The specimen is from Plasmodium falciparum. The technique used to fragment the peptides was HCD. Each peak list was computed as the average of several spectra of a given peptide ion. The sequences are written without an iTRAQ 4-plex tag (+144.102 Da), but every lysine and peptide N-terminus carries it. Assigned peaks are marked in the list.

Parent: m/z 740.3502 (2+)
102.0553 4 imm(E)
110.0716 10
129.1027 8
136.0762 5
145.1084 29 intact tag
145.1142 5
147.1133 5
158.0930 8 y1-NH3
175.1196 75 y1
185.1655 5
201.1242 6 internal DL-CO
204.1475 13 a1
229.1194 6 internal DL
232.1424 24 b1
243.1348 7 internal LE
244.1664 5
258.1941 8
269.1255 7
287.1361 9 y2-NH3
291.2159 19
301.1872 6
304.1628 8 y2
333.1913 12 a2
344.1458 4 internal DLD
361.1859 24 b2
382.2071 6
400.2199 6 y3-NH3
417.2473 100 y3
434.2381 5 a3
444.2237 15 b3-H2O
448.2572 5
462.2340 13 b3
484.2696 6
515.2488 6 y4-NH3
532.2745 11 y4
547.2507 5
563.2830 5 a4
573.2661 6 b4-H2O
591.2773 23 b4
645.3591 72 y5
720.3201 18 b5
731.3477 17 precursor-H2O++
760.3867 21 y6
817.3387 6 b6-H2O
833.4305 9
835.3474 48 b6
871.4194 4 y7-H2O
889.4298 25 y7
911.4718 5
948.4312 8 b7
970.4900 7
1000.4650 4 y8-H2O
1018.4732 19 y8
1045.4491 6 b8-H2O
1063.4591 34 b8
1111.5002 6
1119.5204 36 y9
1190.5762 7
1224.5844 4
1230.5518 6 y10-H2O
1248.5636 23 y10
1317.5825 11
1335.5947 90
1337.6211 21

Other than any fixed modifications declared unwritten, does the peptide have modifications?
Modifications to report: none.

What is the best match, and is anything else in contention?
SETEEDLDLER (confident)

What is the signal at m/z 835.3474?
m/z 835.3474 = b6; the first 6 residues (SETEED), charge 1+.